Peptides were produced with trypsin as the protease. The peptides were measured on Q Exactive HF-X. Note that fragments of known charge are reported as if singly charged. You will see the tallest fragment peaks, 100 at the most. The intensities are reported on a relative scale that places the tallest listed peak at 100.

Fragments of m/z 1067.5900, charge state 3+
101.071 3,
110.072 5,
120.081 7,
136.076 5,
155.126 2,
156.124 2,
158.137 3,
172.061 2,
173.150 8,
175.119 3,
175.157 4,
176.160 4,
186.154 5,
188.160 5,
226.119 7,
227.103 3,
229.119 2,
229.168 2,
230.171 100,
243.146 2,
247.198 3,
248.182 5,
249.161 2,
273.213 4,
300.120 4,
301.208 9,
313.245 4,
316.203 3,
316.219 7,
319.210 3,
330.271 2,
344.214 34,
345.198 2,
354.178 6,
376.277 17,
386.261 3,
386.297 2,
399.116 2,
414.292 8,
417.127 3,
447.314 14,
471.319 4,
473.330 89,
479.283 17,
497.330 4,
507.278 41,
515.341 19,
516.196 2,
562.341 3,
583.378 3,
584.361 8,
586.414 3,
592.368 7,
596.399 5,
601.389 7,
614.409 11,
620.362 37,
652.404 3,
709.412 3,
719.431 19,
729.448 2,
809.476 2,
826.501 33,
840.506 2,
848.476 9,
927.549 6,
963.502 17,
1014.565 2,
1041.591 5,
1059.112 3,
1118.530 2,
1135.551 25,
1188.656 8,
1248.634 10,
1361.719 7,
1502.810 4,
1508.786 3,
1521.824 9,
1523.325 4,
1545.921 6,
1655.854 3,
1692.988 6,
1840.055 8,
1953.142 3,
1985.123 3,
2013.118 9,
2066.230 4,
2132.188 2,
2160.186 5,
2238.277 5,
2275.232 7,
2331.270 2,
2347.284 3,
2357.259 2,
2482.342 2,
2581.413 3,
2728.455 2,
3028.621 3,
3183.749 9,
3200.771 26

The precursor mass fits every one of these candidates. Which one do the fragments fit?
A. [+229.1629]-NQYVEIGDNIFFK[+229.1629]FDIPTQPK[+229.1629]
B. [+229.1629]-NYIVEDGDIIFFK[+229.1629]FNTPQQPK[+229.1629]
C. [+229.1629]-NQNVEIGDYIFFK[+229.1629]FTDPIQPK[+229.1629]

It is B, [+229.1629]-NYIVEDGDIIFFK[+229.1629]FNTPQQPK[+229.1629]. How many b and y ions match? 5 for A, 30 for B and 6 for C.

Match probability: 99%
Fragment ions: Imm-Q 101.071 | Imm-F 120.081 | Imm-Y 136.076 | PQ internal 226.119 | VE internal 229.119 | whole tag 230.171 | a1 316.219 | b1 344.214 | PQQ internal 354.178 | y1 376.277 | EDGD internal 417.127 | y2 473.330 | a2 479.283 | b2 507.278 | y3-H2O 583.378 | y3-NH3 584.361 | a3 592.368 | y3 601.389 | b3 620.362 | FFK[+229.1629] internal 652.404 | b4 719.431 | y4 729.448 | y5-NH3 809.476 | y5 826.501 | b5 848.476 | y6 927.549 | b6 963.502 | y7 1041.591 | b8-NH3 1118.530 | b8 1135.551 | y8 1188.656 | b9 1248.634 | b10 1361.719 | b11 1508.786 | y9 1545.921 | b12 1655.854 | y10 1692.988 | y11 1840.055 | y12 1953.142 | a13 1985.123 | b13 2013.118 | y13 2066.230 | a14 2132.188 | b14 2160.186 | y15 2238.277 | b16-H2O 2357.259 | y17 2482.342 | y18 2581.413 | b19 2728.455 | p 3200.771